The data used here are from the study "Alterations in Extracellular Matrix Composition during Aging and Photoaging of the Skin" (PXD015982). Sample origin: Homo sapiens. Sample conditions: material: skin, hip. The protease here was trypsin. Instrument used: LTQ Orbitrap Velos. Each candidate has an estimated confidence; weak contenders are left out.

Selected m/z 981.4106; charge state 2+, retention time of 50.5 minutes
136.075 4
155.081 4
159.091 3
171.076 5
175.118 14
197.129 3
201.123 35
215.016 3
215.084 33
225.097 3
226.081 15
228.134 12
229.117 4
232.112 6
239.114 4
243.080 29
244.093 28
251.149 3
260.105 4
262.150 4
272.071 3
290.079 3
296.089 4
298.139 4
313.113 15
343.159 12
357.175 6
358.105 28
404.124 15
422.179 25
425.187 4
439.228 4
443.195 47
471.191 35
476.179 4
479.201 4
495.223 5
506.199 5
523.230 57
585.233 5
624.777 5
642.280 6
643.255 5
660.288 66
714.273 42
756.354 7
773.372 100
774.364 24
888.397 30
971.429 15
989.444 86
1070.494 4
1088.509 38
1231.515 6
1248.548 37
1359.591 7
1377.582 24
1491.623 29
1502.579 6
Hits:
1. C(pyrocam)VDINEC(cam)VTDLHTC(cam)SR [moderate]
Matched peaks:
136.075 4 unknown
155.081 4 unknown
159.091 3 unknown
171.076 5 unknown
175.118 14 y1
197.129 3 unknown
201.123 35 int VT
215.016 3 unknown
215.084 33 a2
225.097 3 unknown
226.081 15 int NE-H2O
228.134 12 int IN
229.117 4 int DI
232.112 6 int C(cam)V-CO
239.114 4 int HT
243.080 29 b2
244.093 28 int NE
251.149 3 int LH
260.105 4 int C(cam)V
262.150 4 y2
272.071 3 int EC(cam)-H2O
290.079 3 int EC(cam)
296.089 4 unknown
298.139 4 unknown
313.113 15 unknown
343.159 12 int DIN
357.175 6 int INE
358.105 28 b3
404.124 15 int NEC(cam)
422.179 25 y3
425.187 4 unknown
439.228 4 unknown
443.195 47 a4
471.191 35 b4
476.179 4 int C(cam)VTD
479.201 4 unknown
495.223 5 y8++
506.199 5 y4-NH3
523.230 57 y4
585.233 5 b5
624.777 5 y10++
642.280 6 y5-H2O
643.255 5 y5-NH3
660.288 66 y5
714.273 42 b6
756.354 7 y6-NH3
773.372 100 y6
774.364 24 unknown
888.397 30 y7
971.429 15 y8-H2O
989.444 86 y8
1070.494 4 y9-H2O
1088.509 38 y9
1231.515 6 y10-NH3
1248.548 37 y10
1359.591 7 y11-H2O
1377.582 24 y11
1491.623 29 y12
1502.579 6 unknown